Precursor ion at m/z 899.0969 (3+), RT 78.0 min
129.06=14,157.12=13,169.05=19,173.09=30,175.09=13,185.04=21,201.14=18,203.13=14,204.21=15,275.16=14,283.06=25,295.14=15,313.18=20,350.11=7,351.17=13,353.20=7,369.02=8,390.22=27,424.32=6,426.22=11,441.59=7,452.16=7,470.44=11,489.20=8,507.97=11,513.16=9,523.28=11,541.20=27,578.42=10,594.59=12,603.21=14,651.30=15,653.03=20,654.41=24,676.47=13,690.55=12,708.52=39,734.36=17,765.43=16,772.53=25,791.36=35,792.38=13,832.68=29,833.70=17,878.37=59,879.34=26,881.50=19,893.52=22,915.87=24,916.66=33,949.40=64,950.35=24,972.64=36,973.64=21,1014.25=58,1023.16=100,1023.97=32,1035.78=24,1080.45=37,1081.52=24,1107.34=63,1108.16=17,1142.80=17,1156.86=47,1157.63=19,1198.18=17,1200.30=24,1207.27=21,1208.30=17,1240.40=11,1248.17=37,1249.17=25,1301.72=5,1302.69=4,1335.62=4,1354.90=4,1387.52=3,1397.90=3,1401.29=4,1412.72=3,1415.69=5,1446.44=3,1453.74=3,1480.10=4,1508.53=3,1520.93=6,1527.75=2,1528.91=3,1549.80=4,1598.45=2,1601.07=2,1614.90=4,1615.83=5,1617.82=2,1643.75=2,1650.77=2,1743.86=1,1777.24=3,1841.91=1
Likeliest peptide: AEPSQLDIKVSDFGQMASGMNVDAGK [99%]
PTMs: none | Formula: C113H183N31O41S2 | Theoretical neutral mass: 2694.2629 Da | Precursor mass error: +2.2 ppm | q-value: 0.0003 | Protein: Microtubule-associated protein 2 (Map2, P20357) | Protein's organism: Mus musculus | Precursor neutral mass: 2694.269 Da
Peak assignments:
204.21 → y2
275.16 → y3
390.22 → y4
489.20 → y5
603.21 → y6
734.36 → y7
791.36 → y8
878.37 → y9
949.40 → y10
1080.45 → y11
1527.75 → y15
1841.91 → y18
1035.78 → y20 2+
1248.17 → y24 2+
832.68 → y24 3+
201.14 → b2
513.16 → b5
1615.83 → b15
129.06 → y1-H2O
972.64 → b19-H2O 2+
173.09 → a2
541.20 → b10 2+ or y11 2+
792.38 → y8 isotope
879.34 → y9 isotope
950.35 → y10 isotope

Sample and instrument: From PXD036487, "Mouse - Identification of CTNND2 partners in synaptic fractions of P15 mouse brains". Sample source (organism): Mus musculus. Experimental condition: strain: Swiss; material: brain synaptic membrane fraction; time: postnatal day 15. The proteins had been digested by trypsin. Instrument and fragmentation method: Orbitrap Fusion, HCD. Fragments were measured at unit resolution, so match them within 0.5 m/z.